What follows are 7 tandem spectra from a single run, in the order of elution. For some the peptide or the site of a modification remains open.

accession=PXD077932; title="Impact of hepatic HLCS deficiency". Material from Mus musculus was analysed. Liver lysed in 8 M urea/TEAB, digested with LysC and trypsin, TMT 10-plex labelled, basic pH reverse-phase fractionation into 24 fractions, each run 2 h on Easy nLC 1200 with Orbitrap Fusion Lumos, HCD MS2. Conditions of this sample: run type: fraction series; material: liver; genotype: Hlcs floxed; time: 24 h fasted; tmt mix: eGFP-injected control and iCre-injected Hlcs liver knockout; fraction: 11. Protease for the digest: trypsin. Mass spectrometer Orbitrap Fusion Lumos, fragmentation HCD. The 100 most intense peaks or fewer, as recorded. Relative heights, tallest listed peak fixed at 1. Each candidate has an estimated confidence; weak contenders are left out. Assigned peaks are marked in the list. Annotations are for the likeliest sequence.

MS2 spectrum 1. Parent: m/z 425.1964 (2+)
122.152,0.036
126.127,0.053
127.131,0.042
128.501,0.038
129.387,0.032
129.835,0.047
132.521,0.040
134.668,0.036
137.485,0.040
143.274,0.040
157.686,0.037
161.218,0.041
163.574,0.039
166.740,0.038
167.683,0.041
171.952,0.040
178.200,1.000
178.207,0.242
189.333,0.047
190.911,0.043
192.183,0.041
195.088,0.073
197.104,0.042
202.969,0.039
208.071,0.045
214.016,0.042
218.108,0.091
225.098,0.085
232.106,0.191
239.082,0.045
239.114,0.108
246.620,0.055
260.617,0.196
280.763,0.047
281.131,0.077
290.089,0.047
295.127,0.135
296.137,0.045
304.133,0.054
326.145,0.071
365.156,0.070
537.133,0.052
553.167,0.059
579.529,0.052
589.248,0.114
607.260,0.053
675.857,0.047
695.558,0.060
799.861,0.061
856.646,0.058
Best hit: unassigned

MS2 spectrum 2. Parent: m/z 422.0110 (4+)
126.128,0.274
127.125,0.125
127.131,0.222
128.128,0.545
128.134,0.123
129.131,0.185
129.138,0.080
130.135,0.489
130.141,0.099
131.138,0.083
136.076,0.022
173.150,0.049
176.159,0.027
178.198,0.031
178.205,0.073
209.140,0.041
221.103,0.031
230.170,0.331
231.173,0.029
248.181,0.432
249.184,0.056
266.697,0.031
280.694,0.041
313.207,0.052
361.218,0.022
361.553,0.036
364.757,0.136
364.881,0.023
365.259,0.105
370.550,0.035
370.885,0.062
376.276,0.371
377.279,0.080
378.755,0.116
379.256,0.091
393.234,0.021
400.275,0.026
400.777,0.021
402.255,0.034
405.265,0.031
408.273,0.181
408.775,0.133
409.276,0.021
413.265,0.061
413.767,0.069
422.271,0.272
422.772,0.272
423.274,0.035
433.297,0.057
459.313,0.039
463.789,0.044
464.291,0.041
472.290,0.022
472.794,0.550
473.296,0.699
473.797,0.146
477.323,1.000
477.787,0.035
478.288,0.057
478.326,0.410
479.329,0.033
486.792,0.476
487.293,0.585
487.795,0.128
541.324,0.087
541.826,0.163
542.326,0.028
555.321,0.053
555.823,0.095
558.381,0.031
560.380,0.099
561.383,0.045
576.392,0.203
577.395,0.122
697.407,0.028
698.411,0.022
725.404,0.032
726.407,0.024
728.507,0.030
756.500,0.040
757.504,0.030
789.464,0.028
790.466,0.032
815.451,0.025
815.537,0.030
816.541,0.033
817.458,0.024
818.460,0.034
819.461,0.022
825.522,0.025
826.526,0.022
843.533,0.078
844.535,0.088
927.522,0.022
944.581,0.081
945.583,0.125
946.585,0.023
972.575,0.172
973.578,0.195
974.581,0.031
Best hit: no reliable match

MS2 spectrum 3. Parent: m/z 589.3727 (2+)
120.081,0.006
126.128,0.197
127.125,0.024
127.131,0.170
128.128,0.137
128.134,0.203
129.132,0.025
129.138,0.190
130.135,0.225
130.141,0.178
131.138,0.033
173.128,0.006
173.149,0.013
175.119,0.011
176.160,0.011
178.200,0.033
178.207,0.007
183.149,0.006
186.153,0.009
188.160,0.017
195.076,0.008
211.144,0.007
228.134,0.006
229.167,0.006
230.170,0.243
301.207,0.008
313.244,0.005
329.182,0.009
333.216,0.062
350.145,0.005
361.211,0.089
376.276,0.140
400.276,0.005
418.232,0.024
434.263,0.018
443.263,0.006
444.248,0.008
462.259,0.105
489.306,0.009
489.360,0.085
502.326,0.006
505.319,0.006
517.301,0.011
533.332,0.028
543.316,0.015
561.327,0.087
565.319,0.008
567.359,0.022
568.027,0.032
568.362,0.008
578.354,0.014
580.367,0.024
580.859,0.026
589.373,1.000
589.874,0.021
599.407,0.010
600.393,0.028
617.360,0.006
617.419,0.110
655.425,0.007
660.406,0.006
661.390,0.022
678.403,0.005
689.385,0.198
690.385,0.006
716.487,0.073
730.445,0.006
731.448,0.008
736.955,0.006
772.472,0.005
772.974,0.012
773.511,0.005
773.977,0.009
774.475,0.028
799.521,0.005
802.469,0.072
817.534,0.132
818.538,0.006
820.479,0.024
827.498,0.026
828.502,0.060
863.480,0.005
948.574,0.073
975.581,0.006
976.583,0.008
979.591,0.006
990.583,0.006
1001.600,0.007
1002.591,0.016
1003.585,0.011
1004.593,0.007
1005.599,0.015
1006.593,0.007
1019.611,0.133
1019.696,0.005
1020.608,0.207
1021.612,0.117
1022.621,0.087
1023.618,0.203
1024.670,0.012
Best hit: unassigned

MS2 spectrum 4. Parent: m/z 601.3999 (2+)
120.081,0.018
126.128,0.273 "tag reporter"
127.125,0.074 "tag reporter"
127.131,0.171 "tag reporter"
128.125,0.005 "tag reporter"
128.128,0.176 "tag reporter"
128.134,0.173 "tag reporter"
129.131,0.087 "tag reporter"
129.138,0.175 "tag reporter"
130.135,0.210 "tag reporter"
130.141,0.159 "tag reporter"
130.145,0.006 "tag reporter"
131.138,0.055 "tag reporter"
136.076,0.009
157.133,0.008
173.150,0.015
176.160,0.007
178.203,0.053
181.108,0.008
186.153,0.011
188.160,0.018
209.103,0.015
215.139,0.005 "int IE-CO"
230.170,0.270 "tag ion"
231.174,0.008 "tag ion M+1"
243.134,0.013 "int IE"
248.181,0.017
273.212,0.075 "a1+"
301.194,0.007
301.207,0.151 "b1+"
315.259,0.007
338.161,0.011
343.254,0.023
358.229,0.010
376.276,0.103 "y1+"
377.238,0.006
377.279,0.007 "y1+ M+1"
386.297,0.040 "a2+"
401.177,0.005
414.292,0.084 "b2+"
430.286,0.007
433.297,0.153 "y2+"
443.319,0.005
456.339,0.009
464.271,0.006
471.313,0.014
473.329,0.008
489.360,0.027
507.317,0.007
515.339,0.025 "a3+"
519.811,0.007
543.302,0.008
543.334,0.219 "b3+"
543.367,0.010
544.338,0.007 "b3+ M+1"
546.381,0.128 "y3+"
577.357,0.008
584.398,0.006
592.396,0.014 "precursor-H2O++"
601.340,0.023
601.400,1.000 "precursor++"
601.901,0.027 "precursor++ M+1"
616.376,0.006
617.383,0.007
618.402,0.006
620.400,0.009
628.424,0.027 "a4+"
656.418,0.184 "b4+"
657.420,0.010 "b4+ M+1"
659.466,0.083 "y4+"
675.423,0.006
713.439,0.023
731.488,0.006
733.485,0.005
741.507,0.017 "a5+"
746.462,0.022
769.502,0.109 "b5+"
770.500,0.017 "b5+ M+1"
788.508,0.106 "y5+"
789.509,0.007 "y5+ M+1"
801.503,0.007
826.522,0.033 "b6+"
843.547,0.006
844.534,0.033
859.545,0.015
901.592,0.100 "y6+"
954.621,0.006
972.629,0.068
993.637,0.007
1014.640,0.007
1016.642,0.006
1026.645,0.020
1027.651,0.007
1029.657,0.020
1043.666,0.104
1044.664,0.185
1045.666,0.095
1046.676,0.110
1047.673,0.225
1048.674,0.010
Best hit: [+229.1629]-AIELLGK[+229.1629], probability 0.80

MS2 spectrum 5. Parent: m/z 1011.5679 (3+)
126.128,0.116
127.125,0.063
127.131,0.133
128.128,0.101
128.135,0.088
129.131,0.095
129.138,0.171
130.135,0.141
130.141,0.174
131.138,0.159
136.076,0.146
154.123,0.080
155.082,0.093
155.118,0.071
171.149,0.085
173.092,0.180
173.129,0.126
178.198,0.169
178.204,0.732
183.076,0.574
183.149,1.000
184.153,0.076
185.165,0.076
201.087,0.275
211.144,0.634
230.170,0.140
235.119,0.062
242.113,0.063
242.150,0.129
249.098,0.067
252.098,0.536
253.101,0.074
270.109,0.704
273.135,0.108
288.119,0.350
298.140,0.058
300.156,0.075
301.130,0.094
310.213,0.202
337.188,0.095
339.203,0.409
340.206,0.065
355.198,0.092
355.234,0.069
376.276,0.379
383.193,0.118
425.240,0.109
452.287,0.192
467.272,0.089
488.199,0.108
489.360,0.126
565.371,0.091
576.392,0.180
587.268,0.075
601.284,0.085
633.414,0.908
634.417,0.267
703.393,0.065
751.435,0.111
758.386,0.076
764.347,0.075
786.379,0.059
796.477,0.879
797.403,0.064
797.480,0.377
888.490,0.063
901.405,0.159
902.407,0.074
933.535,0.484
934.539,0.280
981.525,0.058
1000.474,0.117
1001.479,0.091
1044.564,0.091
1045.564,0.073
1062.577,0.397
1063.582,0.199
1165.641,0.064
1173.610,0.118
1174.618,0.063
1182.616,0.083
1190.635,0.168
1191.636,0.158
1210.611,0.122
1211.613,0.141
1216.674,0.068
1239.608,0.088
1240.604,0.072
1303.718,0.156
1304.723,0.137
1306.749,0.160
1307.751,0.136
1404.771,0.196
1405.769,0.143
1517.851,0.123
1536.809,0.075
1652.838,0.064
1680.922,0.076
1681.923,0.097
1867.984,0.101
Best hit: not identified

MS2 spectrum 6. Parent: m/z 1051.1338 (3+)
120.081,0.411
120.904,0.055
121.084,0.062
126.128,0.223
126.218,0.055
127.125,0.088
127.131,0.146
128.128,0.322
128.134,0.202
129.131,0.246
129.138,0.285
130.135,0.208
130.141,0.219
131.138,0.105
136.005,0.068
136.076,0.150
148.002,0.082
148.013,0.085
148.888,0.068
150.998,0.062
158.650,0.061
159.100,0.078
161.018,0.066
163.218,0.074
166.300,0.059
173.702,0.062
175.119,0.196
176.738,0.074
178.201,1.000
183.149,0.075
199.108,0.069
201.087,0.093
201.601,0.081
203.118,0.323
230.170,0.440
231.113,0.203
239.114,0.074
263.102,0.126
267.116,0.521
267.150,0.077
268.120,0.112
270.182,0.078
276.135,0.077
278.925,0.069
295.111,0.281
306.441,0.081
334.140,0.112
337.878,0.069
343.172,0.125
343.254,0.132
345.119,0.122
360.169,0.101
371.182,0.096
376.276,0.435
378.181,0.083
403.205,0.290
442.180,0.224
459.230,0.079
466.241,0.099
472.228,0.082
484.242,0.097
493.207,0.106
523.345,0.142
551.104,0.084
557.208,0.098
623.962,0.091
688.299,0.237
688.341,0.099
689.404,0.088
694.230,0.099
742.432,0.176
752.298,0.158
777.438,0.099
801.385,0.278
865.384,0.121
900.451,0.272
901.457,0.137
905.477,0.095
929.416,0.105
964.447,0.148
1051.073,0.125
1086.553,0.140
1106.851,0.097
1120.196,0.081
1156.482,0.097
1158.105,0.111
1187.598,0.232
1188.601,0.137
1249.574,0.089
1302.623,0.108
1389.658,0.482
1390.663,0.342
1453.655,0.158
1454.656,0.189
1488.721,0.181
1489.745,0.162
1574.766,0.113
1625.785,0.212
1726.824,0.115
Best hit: unidentified

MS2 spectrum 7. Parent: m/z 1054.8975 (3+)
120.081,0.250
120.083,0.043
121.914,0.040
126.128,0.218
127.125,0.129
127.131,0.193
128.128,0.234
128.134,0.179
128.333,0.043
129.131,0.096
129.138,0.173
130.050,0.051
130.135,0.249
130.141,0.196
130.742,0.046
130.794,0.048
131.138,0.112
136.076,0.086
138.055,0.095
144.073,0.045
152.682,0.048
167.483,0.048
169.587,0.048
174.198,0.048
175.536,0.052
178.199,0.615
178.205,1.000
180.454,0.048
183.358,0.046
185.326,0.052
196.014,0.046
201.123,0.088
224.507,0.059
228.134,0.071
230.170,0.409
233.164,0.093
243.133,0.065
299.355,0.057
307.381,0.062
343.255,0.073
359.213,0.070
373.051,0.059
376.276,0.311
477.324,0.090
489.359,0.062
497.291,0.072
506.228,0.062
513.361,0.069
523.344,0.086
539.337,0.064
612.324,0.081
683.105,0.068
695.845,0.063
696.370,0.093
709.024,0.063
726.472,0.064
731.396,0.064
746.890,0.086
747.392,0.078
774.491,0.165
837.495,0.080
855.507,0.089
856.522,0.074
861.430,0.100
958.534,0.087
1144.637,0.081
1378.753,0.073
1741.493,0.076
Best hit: no peptide assigned